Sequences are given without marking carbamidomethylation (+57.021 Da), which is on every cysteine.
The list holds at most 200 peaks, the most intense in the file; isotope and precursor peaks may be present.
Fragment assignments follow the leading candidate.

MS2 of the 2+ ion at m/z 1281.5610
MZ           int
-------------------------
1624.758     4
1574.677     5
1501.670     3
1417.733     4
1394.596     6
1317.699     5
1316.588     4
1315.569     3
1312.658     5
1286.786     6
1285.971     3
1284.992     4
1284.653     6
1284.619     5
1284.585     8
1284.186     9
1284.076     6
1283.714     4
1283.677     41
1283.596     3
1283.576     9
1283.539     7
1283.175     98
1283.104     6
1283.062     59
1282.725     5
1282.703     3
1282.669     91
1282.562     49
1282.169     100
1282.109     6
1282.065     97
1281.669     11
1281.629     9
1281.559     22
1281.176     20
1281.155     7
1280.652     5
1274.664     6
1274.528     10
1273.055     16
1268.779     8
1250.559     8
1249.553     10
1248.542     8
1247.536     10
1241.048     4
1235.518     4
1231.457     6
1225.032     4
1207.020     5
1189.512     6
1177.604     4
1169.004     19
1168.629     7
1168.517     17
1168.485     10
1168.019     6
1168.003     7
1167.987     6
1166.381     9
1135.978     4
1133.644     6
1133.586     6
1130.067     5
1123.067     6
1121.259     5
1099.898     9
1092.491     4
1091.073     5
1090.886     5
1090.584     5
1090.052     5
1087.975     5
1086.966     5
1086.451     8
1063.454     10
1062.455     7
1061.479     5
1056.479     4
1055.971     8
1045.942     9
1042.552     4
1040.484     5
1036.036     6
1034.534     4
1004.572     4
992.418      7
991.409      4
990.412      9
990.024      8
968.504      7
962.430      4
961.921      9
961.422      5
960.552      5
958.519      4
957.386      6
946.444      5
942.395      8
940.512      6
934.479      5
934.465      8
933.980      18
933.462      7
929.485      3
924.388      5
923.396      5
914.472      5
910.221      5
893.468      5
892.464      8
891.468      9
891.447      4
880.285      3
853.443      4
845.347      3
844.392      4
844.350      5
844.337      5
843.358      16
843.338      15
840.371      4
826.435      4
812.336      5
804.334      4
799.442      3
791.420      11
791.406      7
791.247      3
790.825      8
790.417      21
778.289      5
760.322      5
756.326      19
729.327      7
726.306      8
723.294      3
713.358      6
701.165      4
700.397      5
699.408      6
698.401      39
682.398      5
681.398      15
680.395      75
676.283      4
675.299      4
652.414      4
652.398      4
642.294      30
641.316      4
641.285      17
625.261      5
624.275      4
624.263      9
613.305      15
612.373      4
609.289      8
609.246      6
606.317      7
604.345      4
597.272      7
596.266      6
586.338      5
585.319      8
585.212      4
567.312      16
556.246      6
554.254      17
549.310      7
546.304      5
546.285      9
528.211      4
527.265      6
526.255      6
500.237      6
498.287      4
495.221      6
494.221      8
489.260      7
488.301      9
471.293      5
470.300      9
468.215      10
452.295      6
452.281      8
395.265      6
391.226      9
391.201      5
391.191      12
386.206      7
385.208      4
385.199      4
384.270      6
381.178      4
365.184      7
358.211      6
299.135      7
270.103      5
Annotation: y3 (365.184); y4 (494.221); y5 (609.246); y6 (756.326); y7 (843.358); y8 (990.412); y10 (1247.536); y10++ (624.263); y11 (1394.596); y16++ (961.422); y18++ (1086.451); y19++ (1168.003); b3 (391.201); b4 (554.254); b5 (641.285); b10 (1168.517); b11 (1315.569); b12 (1501.670); prec-CH4SO++ (1249.553); prec-NH3++ (1273.055); prec++ (1281.559); y16++ M+1 (961.921); y16++ M+2 (962.430); y8 M+1 (991.409); y10 M+1 (1248.542)
Best hit: NLYYSPDSVEFWAFSFDEM[Oxidation]AK - very strong, 99%
PTMs: oxidation on M19
Elemental formula: C120H160N24O37S
Calculated monoisotopic mass: 2561.1097 Da
Mass error: -0.9 ppm
Backbone bonds with an ion: 13 of 20
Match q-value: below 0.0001
Neutral mass: 2561.107 Da

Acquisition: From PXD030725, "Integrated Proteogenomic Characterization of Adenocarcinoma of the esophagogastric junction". Sample from Homo sapiens. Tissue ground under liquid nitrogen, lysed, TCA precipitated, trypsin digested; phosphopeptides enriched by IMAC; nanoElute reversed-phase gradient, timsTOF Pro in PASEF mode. The sample: material: esophagogastric junction tissue. Enzymatic digestion was performed using trypsin.